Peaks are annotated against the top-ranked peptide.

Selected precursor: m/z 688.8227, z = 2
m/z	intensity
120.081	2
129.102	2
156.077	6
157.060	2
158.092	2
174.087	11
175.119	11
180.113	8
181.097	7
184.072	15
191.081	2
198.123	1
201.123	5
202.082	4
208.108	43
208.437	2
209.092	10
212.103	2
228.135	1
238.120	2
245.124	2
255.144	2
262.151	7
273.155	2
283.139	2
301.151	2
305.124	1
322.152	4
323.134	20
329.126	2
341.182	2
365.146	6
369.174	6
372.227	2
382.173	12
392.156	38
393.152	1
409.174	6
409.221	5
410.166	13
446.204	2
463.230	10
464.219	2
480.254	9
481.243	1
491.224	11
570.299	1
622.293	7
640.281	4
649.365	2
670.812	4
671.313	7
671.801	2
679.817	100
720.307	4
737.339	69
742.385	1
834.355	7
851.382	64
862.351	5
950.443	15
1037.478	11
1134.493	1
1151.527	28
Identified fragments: y1+ = 175.119 | y2+ = 262.151 | y3+ = 409.221 | y4+ = 480.254 | y5+ = 640.281 | y6+ = 737.339 | y6++ = 369.174 | y7+ = 851.382 | y8+ = 950.443 | y9+ = 1037.478 | y10+ = 1151.527 | y1-NH3+ = 158.092 | y2-NH3+ = 245.124 | y4-NH3+ = 463.230 | y6-NH3+ = 720.307 | y7-NH3+ = 834.355 | y10-NH3+ = 1134.493 | b2-H2O+ = 208.108 | b2-NH3+ = 209.092 | b3-H2O+ = 322.152 | b3-NH3+ = 323.134 | b4-NH3+ = 410.166 | b6-H2O+ = 622.293 | a2+ = 198.123 | parent-H2O++ = 679.817 | int. NS-CO = 174.087 | int. NS-H2O = 184.072 | int. NS = 202.082 | int. PN = 212.103 | int. NSV-H2O = 283.139 | int. NSV = 301.151 | int. PC(cam)A = 329.126 | imm F = 120.081
Candidates, best first:
#1 QPNSVNPC(cam)AFSR: 99%
Elemental formula: C57H89N19O19S | Calculated monoisotopic mass: 1375.6303 Da | Error: +0.4 ppm | Matched intensity: 77% | Bonds covered: 10 of 11 | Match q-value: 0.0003 | Protein: Low-density lipoprotein receptor-related protein 2 (LRP2, P98164) | Protein positions: 1697-1708 | Protein's organism: Homo sapiens | Precursor neutral mass: 1375.631 Da | Stretches of unproven order: Q1-P2

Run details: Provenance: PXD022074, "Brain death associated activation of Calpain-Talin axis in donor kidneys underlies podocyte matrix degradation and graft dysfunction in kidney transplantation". The sample under study is from Homo sapiens. Recorded for this sample: run type: fraction series; material: kidney cortex biopsy, pooled; fraction: gel slice 03. The digest was prepared with trypsin. Measurements were performed with Q Exactive HF as the instrument.